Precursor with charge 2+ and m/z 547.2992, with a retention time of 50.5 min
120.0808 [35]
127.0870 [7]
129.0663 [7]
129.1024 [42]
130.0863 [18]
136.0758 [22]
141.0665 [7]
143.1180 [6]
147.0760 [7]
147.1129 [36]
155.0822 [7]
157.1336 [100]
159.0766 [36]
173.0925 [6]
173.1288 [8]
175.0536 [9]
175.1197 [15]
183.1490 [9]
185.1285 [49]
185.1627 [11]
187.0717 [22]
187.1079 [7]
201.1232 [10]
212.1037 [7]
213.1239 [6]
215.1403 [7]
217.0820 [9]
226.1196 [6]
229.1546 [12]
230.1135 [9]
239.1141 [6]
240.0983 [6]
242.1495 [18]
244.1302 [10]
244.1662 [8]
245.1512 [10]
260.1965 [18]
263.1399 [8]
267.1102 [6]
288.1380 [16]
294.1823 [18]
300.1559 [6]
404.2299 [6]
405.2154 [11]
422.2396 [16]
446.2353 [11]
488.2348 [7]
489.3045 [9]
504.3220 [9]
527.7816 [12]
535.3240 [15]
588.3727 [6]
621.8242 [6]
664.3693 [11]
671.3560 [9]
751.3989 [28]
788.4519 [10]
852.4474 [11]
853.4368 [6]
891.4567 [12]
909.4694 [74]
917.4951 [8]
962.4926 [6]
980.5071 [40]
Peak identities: y1 = 147.11; y2 = 294.18; y3 = 422.24; y4 = 535.32; y5 = 664.37; y6 = 751.40; y7 = 852.45; y8 = 909.47; y9 = 980.51; b2 = 185.13; b3 = 242.15; y1-H2O = 129.10; y1-NH3 = 130.09; y3-H2O = 404.23; y3-NH3 = 405.22; y8-H2O = 891.46; y8-H2O 2+ = 446.24; y9-H2O = 962.49; a2 = 157.13; int AG = 129.07; int GT-H2O = 141.07; int GT = 159.08; int AGT-H2O = 212.10; int SE = 217.08; int AGT = 230.11; imm F = 120.08
Interpretation: LAGTSELQFK
Est. probability: 99%
Mods: none
Chemical formula: C49H80N12O16
Matched intensity: 64%
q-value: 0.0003
Residues the ladder does not order: none

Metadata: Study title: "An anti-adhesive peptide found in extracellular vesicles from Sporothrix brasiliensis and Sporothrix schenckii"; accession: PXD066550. Origin (species): Sporothrix sp. Proteins were cut into peptides with trypsin. The instrument in this experiment was Orbitrap Exploris 480; ions were fragmented by HCD.